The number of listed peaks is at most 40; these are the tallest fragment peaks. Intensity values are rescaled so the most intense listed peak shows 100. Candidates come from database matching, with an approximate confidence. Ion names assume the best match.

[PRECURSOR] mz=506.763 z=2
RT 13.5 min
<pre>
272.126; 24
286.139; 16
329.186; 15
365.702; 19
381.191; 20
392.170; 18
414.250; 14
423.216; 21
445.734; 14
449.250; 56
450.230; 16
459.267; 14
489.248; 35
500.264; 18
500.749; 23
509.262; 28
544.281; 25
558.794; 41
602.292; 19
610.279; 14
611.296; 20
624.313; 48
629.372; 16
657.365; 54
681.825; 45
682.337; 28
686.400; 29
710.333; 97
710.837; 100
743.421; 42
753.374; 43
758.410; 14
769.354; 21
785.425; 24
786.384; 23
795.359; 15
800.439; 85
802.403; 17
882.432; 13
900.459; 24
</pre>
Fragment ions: y10²⁺ at 449.250; y4 at 459.267; y6 at 629.372; y7 at 686.400; y8 at 743.421; y9 at 800.439
Best candidate: DPGGGGINVAR (confidence 99%)
Chemical formula: C41H69N15O15
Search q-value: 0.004
Species: Myxococcus xanthus
Stretches of unproven order: G6-I7, N8-R11

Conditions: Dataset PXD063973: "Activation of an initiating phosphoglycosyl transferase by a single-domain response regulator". Sample from Myxococcus xanthus DK 1622. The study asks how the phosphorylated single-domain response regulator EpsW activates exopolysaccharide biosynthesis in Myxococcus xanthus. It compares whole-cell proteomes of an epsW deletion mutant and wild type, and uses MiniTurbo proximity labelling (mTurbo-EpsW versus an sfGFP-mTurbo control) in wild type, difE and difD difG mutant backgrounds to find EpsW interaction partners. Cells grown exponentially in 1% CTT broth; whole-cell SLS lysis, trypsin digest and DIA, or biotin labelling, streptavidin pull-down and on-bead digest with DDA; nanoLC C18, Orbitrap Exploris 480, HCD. Sample details: strain: DK1622 background; material: cells. Digestion was done with trypsin. MS2 spectra: HCD, acquired on Orbitrap Exploris 480.